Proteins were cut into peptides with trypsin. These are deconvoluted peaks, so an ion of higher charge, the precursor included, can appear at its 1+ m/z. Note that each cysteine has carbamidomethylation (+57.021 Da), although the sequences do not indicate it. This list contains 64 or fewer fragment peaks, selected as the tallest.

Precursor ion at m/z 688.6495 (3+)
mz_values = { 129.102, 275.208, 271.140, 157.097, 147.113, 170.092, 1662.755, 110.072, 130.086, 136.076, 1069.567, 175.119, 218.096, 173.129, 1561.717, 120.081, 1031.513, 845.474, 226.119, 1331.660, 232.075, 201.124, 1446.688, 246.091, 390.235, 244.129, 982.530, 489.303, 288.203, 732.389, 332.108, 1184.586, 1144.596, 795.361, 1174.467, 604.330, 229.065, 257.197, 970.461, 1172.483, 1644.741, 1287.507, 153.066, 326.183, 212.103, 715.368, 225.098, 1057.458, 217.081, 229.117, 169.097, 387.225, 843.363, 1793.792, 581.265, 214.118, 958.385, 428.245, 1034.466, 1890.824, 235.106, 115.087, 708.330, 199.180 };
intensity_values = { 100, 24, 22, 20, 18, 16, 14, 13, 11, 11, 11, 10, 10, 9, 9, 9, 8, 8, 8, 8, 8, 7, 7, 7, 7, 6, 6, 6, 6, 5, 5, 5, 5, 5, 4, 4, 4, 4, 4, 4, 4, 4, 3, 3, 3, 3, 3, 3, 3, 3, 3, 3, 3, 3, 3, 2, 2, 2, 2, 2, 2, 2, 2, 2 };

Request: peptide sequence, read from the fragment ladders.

The precursor's neutral mass is 2062.927 Da, given m/z 688.6495 and charge 3+.

The y series goes from the C-terminus, and its starting value is water plus a proton (19.018):
y1 147.113: +128.095 = K
y2 275.208: +128.095 = K
y3 390.235: +115.027 = D
y4 489.303: +99.068 = V
y5 604.330: +115.027 = D
y6 732.389: +128.059 = Q
y7 845.474: +113.085 = L/I
y8 982.530: +137.056 = H
y9 1069.567: +87.037 = S
y10 1184.586: +115.019 = D
y11 1331.660: +147.074 = F
y12 1446.688: +115.028 = D
y13 1561.717: +115.029 = D
y14 1662.755: +101.038 = T
y15 1793.792: +131.037 = M
Last y ion to whole peptide (MH+): 270.14 = a gap (could be N + R, in either order)

The b series goes from the N-terminus, and its starting value is a proton (1.007):
b? 157.097: +156.090 = a gap (could be R, or G + V, in either order)
b? 271.140: +114.043 = N

Result: [156.090]NMTDDFDSHLQDVDKK, incomplete where a mass is shown. L is written for L/I.

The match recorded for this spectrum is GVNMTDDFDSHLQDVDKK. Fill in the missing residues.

156.090 Da is GV, whose residues add up to 156.090.
Peptide mass: 2062.927 Da (calculated).

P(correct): 99%
Fragment annotation: imm(H) (110.072), imm(F) (120.081), a2 (129.102), y1-NH3 (130.086), y1 (147.113), b2 (157.097), internal-VN (214.118), internal-TD (217.081), internal-NM-CO (218.096), internal-SH (225.098), internal-DK (244.129), internal-NM (246.091), y2-H2O (257.197), b3 (271.140), y2 (275.208), internal-TDD (332.108), y3 (390.235), y4 (489.303), y5 (604.330), y6-NH3 (715.368), y6 (732.389), y7 (845.474), y8 (982.530), y9 (1069.567), y10 (1184.586), y11 (1331.660), y12 (1446.688), y13 (1561.717), y14-H2O (1644.741), y14 (1662.755), y15 (1793.792), y16-NH3 (1890.824)